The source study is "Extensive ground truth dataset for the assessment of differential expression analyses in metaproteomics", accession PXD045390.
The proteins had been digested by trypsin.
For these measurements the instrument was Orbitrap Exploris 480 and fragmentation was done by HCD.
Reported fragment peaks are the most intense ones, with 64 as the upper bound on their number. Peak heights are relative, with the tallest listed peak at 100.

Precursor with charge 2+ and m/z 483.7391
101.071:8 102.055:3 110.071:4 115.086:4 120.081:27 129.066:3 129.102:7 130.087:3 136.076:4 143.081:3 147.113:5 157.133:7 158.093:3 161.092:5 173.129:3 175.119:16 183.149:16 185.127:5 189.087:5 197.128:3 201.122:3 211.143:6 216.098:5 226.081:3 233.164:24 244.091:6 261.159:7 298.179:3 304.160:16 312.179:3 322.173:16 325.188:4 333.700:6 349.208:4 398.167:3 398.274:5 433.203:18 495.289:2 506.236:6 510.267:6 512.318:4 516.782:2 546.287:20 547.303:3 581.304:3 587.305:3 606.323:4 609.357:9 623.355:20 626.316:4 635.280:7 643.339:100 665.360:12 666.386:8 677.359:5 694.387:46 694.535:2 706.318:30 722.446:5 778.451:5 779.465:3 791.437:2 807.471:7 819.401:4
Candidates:
1. FLAEAMER, probability 99%
Modifications: none
Elemental formula: C42H67N11O13S
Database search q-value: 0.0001
Neutral mass: 965.464 Da
Residues the ladder does not order: A5-M6
Ions assigned:
175.119	y1
304.160	y2
506.236	y4
635.280	y5
706.318	y6
819.401	y7
261.159	b2
158.093	y1-NH3
233.164	a2
102.055	imm E
120.081	imm F